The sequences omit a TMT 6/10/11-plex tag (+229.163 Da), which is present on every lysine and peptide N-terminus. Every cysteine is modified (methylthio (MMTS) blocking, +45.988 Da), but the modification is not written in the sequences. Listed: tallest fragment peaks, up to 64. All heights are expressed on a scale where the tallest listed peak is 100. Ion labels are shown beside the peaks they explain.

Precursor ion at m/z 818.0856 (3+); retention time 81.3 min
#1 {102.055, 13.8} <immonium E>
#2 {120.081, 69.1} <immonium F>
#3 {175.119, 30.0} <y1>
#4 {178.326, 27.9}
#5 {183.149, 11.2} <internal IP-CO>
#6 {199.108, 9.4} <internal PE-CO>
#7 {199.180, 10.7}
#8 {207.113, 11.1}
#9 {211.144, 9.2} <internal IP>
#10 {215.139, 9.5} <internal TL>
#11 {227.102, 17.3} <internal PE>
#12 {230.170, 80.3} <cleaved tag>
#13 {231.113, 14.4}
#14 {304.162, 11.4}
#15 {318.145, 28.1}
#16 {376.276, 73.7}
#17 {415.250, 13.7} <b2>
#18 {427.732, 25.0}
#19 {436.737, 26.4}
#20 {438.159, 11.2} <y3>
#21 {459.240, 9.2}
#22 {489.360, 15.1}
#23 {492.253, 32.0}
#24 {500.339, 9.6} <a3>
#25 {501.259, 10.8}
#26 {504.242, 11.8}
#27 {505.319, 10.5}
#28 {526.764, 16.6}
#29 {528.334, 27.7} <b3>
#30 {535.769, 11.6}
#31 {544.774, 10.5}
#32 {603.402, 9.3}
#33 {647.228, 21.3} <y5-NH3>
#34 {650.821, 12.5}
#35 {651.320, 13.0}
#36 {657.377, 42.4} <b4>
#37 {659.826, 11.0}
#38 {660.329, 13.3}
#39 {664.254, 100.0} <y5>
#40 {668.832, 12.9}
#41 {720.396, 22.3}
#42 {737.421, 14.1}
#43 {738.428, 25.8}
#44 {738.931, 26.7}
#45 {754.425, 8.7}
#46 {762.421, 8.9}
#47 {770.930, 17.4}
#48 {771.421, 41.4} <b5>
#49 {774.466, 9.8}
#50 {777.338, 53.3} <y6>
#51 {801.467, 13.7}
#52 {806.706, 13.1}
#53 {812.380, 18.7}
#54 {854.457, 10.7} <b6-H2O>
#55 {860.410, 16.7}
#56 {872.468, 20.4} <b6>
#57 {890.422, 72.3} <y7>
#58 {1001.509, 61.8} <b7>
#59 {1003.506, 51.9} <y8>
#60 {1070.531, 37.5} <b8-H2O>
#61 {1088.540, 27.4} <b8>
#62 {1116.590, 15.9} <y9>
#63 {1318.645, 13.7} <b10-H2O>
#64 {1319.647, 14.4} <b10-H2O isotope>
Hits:
  ANIENTESFTLLIIPECNR (99%)
Mods: only the fixed ones
Formula: C103[13C]4H175N26[15N]O34S2
Monoisotopic mass: 2451.2341 Da
Error: +0.4 ppm
Backbone bonds with an ion: 14 of 18
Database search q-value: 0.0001
From protein: Titin (Ttn, A2ASS6)
Protein's organism: Mus musculus
Measured neutral mass: 2451.235 Da

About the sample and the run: The sample is from Mus musculus. The sample: strain: C57BL/6J; material: quadriceps muscle; extract: TiO2 phosphopeptide enrichment (acetyl-lysine flow-through); sex: male; mixed groups: young, aged, aged + Corylin, pooled reference. Protein cleavage by trypsin. What were the spectra measured on? Orbitrap Fusion Lumos.